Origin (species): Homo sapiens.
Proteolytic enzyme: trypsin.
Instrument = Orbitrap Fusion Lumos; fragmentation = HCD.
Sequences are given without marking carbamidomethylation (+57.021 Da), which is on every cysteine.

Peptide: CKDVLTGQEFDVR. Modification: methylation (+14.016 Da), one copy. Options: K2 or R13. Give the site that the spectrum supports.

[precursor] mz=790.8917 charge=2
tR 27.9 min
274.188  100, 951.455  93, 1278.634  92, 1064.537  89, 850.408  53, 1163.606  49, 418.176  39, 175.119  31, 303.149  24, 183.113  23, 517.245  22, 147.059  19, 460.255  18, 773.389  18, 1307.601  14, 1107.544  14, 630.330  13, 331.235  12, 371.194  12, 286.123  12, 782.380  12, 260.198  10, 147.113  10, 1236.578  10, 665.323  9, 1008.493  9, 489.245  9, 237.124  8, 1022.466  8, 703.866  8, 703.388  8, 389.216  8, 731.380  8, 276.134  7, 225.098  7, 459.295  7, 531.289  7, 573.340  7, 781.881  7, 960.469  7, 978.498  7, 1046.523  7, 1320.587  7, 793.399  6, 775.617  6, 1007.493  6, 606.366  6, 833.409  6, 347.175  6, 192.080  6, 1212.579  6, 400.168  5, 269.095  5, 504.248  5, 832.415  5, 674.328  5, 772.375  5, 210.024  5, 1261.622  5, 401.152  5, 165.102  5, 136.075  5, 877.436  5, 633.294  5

The site is K2, and the peptide is written CK[Methyl]DVLTGQEFDVR. The observation of y2 at 274.188, y8 at 951.455 and y11 at 1278.634 is consistent with K2 and inconsistent with R13.

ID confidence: 90%
Fragment matches: 274.188 y2; 951.455 y8; 1278.634 y11; 1064.537 y9; 850.408 y7; 1163.606 y10; 418.176 b3; 175.119 y1; 303.149 b2; 517.245 b4; 1307.601 b11; 630.330 b5; 286.123 b2-NH3; 782.380 parent-NH3++; 665.323 y5; 389.216 y3; 731.380 b6; 781.881 parent-H2O++; 1046.523 y9-H2O; 400.168 b3-H2O; 401.152 b3-NH3